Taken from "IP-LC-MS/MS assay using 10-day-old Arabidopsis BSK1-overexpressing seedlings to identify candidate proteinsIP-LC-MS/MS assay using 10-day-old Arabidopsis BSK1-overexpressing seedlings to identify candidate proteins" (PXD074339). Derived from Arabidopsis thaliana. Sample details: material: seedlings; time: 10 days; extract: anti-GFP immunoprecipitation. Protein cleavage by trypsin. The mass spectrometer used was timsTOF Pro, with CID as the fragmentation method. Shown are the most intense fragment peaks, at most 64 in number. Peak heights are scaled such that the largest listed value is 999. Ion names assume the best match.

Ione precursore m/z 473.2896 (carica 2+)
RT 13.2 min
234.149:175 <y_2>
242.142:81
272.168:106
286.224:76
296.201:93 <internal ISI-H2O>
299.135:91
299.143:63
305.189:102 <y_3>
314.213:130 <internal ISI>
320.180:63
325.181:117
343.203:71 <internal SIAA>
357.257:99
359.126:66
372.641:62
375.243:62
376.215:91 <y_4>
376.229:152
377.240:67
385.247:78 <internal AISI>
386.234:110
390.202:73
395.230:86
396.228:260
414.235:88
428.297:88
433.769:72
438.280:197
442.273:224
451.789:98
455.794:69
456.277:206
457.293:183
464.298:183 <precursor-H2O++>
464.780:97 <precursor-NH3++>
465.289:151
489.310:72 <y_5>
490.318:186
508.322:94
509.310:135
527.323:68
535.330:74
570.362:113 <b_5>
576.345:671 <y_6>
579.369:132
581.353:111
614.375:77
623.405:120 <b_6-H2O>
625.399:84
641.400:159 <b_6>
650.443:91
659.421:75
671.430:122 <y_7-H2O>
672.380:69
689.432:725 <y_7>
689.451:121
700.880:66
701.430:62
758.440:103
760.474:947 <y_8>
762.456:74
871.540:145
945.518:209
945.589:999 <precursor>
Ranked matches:
- (+57.02)-KAISIAASK - toss-up
- K(+57.02)AISIAASK - long shot
The fragments leave the site open.
Neutral mass: 944.565 Da